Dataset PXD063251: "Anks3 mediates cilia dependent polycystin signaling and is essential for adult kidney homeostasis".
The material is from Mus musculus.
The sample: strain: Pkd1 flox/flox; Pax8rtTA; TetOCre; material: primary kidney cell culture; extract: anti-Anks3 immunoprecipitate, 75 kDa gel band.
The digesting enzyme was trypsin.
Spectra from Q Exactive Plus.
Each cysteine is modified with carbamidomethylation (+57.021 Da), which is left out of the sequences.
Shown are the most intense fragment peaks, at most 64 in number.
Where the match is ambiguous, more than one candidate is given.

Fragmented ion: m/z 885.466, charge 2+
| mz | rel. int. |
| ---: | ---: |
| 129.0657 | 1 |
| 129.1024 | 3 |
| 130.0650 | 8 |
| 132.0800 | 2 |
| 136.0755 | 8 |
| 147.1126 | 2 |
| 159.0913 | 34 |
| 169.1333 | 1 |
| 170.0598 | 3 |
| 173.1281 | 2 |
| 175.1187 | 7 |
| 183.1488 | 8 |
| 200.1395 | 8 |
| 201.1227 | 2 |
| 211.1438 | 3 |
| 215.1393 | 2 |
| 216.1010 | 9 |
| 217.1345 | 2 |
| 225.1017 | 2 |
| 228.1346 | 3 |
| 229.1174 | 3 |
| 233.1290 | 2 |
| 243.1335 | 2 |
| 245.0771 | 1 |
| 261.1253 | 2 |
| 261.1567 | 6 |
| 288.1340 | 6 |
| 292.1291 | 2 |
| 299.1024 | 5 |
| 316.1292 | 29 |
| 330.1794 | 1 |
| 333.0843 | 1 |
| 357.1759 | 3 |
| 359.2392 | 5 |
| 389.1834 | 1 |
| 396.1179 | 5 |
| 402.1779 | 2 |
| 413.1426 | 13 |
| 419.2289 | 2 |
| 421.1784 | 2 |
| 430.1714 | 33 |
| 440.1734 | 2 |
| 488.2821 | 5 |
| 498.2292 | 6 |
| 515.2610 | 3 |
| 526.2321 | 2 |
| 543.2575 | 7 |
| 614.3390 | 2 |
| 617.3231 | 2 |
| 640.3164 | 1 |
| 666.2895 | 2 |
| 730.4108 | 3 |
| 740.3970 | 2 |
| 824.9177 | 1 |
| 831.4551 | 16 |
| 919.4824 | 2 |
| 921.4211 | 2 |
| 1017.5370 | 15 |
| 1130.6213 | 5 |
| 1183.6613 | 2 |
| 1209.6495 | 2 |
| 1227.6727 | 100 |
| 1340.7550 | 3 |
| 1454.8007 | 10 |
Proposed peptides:
* WENLPLWTLEEALR 99%
Molecular formula: C83H124N20O23
Intensity explained: 78%
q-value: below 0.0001
Protein match: Terminal nucleotidyltransferase 4B (Tent4b, Q68ED3)
Organism: Mus musculus
Order not fixed by the main ion series: W1-E2, A12-L13
Matched peaks: y1 (175.1187), y3 (359.2392), y4 (488.2821), y5 (617.3231), y6 (730.4108), y7 (831.4551), y8 (1017.5370), y9 (1130.6213), y10 (1227.6727), y10^2+ (614.3390), y11 (1340.7550), y12 (1454.8007), b2 (316.1292), b3 (430.1714), b4 (543.2575), b3-NH3 (413.1426), b4-NH3 (526.2321), a2 (288.1340), a3 (402.1779), a4 (515.2610), internal LP-CO (183.1488), internal NL-CO (200.1395), internal LP (211.1438), internal TL (215.1393), internal NL (228.1346), internal LE (243.1335), internal ENL (357.1759), internal PLWTLE (740.3970), imm. W (159.0913)